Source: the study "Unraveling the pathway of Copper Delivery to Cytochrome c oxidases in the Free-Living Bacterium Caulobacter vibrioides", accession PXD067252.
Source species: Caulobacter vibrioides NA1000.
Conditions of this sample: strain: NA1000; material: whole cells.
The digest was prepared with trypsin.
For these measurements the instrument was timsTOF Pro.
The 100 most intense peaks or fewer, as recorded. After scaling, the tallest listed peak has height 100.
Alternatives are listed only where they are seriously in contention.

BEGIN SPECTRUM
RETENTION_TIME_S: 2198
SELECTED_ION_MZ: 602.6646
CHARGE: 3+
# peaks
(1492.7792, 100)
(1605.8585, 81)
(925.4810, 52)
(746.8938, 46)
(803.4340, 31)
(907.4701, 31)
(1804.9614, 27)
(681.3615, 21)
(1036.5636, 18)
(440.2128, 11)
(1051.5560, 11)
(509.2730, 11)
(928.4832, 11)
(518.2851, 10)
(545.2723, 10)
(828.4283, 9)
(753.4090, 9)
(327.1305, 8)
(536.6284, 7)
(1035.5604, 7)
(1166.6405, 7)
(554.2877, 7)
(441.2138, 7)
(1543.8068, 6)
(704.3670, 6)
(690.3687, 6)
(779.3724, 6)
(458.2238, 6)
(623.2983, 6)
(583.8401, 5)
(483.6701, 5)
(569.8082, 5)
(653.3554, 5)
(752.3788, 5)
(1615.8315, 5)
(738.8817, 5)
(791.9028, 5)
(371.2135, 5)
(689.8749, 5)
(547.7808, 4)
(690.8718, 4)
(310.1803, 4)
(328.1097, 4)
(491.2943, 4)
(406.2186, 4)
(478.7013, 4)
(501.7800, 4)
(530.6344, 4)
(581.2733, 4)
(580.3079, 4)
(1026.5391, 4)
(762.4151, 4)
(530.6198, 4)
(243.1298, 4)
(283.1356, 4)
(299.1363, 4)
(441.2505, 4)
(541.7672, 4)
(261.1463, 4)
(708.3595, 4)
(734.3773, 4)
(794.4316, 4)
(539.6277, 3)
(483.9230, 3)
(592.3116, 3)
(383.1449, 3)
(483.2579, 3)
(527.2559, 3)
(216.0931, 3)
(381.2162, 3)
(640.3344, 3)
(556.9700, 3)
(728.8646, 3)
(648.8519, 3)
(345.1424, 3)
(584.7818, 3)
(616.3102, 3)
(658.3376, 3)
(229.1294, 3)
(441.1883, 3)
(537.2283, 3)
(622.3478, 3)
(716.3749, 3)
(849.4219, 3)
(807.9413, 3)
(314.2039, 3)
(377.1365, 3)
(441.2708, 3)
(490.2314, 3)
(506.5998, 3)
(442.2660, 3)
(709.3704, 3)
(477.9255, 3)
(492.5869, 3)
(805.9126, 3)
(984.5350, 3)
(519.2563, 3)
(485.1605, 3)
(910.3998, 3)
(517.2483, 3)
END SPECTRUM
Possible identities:
- SLINT(-h2o)EIKPFTAQAYK (prob. 60%)
- SLINTE(-h2o)IKPFTAQAYK (prob. 25%)
From protein: Alkyl hydroperoxide reductase C (CCNA_03012, A0A0H3CDP2) | Position in protein: 2-17 | Measured neutral mass: 1804.972 Da
Fragment assignments for the first candidate:
* 310.1803 = y2
* 314.2039 = b3
* 327.1305 = internal NT(-h2o)E
* 381.2162 = y3
* 440.2128 = internal INT(-h2o)E
* 441.2138 = internal INT(-h2o)E isotope
* 441.2505 = b8^2
* 509.2730 = y4
* 518.2851 = y9-H2O^2
* 545.2723 = internal PFTAQ
* 580.3079 = y5
* 583.8401 = y10^2
* 616.3102 = internal PFTAQA
* 623.2983 = b6-NH3
* 640.3344 = b6
* 681.3615 = y6
* 689.8749 = y12^2
* 746.8938 = y13^2
* 753.4090 = b7
* 794.4316 = y14-H2O^2
* 803.4340 = y14^2
* 828.4283 = y7
* 907.4701 = y8-H2O
* 925.4810 = y8
* 1035.5604 = y9-H2O
* 1036.5636 = y9-NH3
* 1166.6405 = y10
* 1492.7792 = y13
* 1605.8585 = y14